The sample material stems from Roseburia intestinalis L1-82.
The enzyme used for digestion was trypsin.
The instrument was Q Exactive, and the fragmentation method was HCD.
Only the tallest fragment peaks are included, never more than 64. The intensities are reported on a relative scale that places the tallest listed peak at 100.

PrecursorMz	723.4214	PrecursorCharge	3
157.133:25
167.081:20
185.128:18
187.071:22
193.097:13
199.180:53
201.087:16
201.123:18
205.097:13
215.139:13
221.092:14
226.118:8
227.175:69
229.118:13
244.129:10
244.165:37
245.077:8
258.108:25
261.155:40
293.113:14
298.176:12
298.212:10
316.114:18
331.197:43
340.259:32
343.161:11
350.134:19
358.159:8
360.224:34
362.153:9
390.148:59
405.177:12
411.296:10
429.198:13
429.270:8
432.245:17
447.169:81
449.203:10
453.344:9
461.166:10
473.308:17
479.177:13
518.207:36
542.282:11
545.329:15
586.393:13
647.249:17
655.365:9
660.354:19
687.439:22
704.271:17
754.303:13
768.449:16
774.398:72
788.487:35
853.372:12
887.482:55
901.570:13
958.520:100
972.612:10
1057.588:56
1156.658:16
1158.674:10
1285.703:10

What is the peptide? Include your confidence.
#1 LLIIAEDIEGEALTTLIVNK [99%]

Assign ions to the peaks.
| m/z | ion |
|---|---|
| 227.175 | b2 |
| 199.180 | a2 |
| 261.155 | y2 |
| 788.487 | y7 |
| 360.224 | y3 |
| 340.259 | b3 |
| 258.108 | int(GEA) |
| 687.439 | y6 |
| 316.114 | int(AED) |
| 473.308 | y4 |
| 768.449 | b7 |
| 586.393 | y5 |
| 901.570 | y8 |
| 429.198 | int(IAED) |
| 244.129 | y2-NH3 |
| 972.612 | y9 |
| 1158.674 | y11 |
| 298.212 | int(IIA) |
| 411.296 | int(LIIA) |
| 453.344 | b4 |
| 429.270 | int(LTTL) |
| 358.159 | int(EDI) |
Likely interfering peptide: QMFGAEGYEVVAINDLTSPK, 3+, precursor 723.69. Ions: y2 244.165, y3 331.197, y4 432.245, y5 545.329, y6 660.354, y7 774.398, y8 887.482, y9 958.520, y10 1057.588, y11 1156.658, y12 1285.703